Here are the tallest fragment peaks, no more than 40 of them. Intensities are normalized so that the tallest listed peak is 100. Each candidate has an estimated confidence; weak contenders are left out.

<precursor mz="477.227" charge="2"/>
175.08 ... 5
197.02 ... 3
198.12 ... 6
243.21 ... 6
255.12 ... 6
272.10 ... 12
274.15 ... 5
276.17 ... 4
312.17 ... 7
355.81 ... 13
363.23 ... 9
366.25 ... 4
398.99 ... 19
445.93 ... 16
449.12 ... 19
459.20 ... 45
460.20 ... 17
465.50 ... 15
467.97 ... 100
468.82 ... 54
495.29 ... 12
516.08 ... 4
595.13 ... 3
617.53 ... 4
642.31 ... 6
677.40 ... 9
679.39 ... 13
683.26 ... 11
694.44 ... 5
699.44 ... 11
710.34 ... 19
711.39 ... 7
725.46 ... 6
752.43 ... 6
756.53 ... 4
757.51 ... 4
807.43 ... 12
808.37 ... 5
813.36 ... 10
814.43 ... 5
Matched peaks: 198.12 -> b3 | 255.12 -> b4 | 312.17 -> b5 | 459.20 -> b6 | 460.20 -> b6 isotope | 467.97 -> precursor-H2O^2 | 495.29 -> y4 | 642.31 -> y5 | 679.39 -> b8 | 699.44 -> y6 | 756.53 -> y7 | 807.43 -> b9 | 808.37 -> b9 isotope | 813.36 -> y8 | 814.43 -> y8 isotope
Interpretation: (+26)-GGGGGFGYQK (0.90)
Mods: an acetaldehyde adduct on the N-terminus
Calculated monoisotopic mass: 952.4403 Da
Explained intensity: 50%
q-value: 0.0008
From protein: ATP-dependent RNA helicase DDX18 (DDX18, Q9NVP1)
Taxon: Homo sapiens
Observed mass: 952.439 Da
Order taken from the database: G1-G2, G7-Y8

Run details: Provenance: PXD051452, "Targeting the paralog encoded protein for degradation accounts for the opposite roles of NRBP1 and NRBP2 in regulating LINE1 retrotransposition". The sample was obtained from Homo sapiens. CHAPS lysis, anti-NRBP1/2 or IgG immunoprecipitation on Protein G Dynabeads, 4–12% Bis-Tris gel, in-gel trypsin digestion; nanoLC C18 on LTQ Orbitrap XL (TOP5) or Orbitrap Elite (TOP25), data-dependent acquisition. Sample details: strain: MCF-7; material: cells; extract: immunoprecipitate, in-gel trypsin digest. The protease used was trypsin. Fragment tolerance: 0.5 m/z.